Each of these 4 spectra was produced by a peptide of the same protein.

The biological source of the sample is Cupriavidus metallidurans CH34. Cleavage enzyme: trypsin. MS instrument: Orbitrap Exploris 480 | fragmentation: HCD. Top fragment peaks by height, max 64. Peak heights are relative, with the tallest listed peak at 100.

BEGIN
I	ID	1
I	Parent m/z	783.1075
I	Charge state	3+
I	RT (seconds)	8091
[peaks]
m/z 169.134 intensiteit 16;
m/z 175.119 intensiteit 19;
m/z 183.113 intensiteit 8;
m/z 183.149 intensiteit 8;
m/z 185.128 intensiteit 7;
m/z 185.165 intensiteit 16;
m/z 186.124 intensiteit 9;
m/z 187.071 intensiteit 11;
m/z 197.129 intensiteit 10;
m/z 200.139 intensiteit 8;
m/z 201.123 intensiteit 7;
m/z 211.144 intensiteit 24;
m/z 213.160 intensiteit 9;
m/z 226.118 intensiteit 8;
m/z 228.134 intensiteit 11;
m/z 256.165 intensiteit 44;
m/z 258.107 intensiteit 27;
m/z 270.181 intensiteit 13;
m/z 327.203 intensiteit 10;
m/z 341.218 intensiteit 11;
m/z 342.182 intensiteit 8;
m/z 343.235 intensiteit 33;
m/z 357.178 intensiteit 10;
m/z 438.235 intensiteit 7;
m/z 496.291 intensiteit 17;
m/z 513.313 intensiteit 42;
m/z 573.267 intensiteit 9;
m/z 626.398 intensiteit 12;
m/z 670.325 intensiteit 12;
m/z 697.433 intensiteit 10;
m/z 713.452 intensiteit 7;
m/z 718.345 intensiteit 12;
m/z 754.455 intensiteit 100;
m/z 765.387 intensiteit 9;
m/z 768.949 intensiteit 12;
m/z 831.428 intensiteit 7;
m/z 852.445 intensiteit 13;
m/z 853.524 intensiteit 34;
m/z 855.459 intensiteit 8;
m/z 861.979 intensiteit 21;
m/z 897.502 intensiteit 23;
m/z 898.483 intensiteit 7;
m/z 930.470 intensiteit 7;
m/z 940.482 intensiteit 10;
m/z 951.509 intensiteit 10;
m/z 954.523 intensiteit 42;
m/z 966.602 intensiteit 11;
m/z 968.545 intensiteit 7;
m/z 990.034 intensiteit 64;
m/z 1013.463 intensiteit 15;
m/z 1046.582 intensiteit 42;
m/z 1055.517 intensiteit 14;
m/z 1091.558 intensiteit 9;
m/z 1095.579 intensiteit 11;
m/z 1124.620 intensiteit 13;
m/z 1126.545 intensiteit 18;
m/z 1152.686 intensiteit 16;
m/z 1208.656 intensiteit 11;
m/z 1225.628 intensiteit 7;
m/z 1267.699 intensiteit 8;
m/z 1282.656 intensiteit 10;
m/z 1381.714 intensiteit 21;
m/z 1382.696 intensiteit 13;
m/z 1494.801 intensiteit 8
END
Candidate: VGVLANAADRIDGELVGALPQLR
Confidence in the match: high
Labelled peaks: 175.119 y(1) | 513.313 y(4) | 626.398 y(5) | 697.433 y(6) | 754.455 y(7) | 853.524 y(8) | 966.602 y(9) | 1152.686 y(11) | 1267.699 y(12) | 768.949 y(14)++ | 861.979 y(16)++ | 897.502 y(17)++ | 954.523 y(18)++ | 990.034 y(19)++ | 1046.582 y(20)++ | 1124.620 y(22)++ | 256.165 b(3) | 1381.714 b(14) | 1494.801 b(15) | 496.291 y(4)-NH3 | 852.445 b(18)-H2O++ | 183.149 LP-CO internal | 185.128 LA internal | 185.165 VL-CO internal | 211.144 LP internal | 213.160 VL internal | 226.118 PQ internal | 228.134 VGA internal | 270.181 GVL internal | 341.218 GVLA internal
Probably mixed in: DAAVLAEVTGTVSFGK, charge 2, m/z 782.91; its peaks: 187.071 b(2) | 258.107 b(3) | 357.178 b(4) | 438.235 y(4) | 1208.656 y(12)

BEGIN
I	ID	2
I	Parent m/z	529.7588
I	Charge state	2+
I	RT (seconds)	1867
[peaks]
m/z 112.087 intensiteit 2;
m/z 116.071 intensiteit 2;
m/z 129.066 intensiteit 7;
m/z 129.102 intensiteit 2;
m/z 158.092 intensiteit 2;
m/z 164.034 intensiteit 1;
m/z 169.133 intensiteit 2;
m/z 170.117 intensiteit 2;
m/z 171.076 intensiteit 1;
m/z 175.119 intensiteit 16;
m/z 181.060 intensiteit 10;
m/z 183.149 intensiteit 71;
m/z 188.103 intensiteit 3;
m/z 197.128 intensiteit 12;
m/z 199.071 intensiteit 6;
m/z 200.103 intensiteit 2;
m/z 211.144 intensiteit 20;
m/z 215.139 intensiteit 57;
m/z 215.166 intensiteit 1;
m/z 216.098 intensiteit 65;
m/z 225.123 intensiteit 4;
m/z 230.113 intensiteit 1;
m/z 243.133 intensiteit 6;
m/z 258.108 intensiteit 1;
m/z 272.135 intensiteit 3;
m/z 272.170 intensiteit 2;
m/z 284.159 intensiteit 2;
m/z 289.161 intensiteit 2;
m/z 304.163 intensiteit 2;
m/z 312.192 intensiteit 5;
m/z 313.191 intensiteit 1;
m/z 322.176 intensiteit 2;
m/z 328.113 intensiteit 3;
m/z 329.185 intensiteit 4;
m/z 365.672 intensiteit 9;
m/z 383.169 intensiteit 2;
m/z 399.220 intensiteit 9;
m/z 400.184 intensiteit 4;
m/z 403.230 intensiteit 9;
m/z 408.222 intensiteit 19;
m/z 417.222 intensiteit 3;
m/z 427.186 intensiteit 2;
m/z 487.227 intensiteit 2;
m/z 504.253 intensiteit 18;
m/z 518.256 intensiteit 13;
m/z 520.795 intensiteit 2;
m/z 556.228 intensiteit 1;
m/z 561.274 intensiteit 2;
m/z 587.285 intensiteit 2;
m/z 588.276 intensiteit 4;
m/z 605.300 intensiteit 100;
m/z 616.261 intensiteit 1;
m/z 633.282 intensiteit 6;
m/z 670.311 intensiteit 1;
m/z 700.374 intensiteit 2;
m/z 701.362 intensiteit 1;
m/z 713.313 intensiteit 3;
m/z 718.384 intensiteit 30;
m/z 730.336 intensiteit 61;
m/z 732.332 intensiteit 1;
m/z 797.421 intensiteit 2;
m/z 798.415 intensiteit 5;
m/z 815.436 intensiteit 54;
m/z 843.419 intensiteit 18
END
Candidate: SQLPDDVER
Confidence in the match: high
Labelled peaks: 175.119 y(1) | 304.163 y(2) | 403.230 y(3) | 518.256 y(4) | 633.282 y(5) | 730.336 y(6) | 365.672 y(6)++ | 843.419 y(7) | 216.098 b(2) | 329.185 b(3) | 158.092 y(1)-NH3 | 616.261 y(5)-NH3 | 713.313 y(6)-NH3 | 199.071 b(2)-NH3 | 408.222 b(4)-H2O | 188.103 a(2) | 328.113 PDD internal | 556.228 PDDVE internal | 112.087 R-NH3 immonium
Probably mixed in: EIPITSQNR, charge 2, m/z 529.28; its peaks: 243.133 b(2) | 289.161 y(2) | 417.222 y(3) | 504.253 y(4) | 605.300 y(5) | 718.384 y(6) | 815.436 y(7)

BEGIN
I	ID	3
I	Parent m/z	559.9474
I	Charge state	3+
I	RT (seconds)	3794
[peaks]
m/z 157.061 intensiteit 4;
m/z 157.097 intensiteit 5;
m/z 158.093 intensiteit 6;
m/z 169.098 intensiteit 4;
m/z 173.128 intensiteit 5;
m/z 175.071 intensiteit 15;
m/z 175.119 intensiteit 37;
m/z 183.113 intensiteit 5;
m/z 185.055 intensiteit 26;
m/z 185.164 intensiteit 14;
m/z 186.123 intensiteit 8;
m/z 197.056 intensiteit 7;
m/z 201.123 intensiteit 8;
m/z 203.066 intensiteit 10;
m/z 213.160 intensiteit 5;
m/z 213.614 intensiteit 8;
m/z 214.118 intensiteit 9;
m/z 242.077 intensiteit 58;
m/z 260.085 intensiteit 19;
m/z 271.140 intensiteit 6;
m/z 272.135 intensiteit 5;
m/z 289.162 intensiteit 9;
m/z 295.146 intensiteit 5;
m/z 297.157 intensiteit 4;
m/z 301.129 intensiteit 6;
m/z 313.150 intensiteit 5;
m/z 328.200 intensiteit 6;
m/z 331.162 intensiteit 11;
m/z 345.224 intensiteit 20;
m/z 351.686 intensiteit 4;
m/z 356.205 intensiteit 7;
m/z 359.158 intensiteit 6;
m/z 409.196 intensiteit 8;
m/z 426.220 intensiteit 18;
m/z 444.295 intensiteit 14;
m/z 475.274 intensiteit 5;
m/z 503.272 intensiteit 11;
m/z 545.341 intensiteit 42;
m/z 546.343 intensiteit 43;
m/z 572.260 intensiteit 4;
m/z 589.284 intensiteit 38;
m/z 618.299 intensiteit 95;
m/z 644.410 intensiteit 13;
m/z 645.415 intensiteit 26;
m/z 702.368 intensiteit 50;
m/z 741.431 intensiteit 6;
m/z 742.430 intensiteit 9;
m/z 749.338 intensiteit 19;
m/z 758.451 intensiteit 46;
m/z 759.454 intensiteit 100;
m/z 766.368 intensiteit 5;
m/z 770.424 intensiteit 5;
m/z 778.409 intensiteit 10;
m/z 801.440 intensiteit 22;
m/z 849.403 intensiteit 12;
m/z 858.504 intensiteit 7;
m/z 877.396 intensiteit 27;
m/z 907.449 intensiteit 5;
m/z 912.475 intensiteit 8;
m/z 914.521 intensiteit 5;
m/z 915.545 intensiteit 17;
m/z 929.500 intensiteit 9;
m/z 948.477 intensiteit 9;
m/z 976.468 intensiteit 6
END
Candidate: RAAGFDMQVLYHNR
Confidence in the match: high
Labelled peaks: 175.119 y(1) | 289.162 y(2) | 426.220 y(3) | 213.614 y(3)++ | 589.284 y(4) | 295.146 y(4)++ | 702.368 y(5) | 351.686 y(5)++ | 801.440 y(6) | 929.500 y(7) | 356.205 b(4) | 503.272 b(5) | 618.299 b(6) | 749.338 b(7) | 877.396 b(8) | 976.468 b(9) | 158.093 y(1)-NH3 | 272.135 y(2)-NH3 | 409.196 y(3)-NH3 | 572.260 y(4)-NH3 | 912.475 y(7)-NH3 | 475.274 a(5) | 849.403 a(8) | 948.477 a(9)
Probably mixed in: DSGVNVTVGLR, charge 2, m/z 558.80; its peaks: 203.066 b(2) | 345.224 y(3) | 359.158 b(4) | 444.295 y(4) | 545.341 y(5) | 644.410 y(6) | 758.451 y(7)

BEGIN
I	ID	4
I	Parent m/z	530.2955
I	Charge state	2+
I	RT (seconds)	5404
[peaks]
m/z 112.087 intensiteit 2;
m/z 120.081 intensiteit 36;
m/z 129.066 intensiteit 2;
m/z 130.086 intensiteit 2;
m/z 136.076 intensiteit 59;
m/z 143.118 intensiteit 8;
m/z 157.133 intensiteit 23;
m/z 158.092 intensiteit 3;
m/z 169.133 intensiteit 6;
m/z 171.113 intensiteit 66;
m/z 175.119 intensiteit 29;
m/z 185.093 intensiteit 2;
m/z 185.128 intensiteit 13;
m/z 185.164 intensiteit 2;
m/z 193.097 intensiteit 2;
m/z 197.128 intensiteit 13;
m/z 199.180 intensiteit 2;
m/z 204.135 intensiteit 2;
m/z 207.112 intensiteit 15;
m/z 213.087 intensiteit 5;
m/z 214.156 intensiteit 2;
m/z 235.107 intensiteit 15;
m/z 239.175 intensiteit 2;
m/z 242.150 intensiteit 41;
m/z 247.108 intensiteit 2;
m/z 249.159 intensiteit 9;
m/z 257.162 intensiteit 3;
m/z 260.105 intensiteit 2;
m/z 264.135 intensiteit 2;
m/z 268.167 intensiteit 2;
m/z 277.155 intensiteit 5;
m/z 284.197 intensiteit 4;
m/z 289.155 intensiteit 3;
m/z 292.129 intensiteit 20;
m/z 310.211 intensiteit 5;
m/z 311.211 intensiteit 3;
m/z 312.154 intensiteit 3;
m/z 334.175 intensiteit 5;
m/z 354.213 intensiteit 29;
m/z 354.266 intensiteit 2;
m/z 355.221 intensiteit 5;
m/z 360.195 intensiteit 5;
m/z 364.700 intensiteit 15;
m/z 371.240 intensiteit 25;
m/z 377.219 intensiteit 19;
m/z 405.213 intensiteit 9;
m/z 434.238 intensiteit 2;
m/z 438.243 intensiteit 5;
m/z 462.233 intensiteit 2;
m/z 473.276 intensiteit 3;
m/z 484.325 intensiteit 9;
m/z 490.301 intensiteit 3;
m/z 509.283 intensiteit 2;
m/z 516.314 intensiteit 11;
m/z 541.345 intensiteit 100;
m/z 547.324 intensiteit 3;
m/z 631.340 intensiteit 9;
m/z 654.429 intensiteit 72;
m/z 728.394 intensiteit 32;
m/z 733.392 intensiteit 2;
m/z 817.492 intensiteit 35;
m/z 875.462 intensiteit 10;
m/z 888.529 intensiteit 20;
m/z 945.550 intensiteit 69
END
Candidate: AIFPDVIER
Confidence in the match: high
Labelled peaks: 175.119 y(1) | 516.314 y(4) | 631.340 y(5) | 728.394 y(6) | 364.700 y(6)++ | 875.462 y(7) | 185.128 b(2) | 158.092 y(1)-NH3 | 157.133 a(2) | 312.154 PDV internal | 112.087 R-NH3 immonium | 120.081 F immonium
Probably mixed in: IGAYLGLPVR, charge 2, m/z 529.82; its peaks: 171.113 b(2) | 242.150 b(3) | 371.240 y(3) | 405.213 b(4) | 484.325 y(4) | 541.345 y(5) | 654.429 y(6) | 817.492 y(7) | 888.529 y(8) | 945.550 y(9)

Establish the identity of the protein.
2-keto-D-gluconate reductase (Glyoxalate reductase) (2-ketoaldonate reductase) (tiaE, Q1LKK3).

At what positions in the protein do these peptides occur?
AIFPDVIER (13-21), VGVLANAADRIDGELVGALPQLR (50-72), RAAGFDMQVLYHNR (167-180), SQLPDDVER (181-189).

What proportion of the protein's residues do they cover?
The covered part amounts to 55 of 334 residues (16%).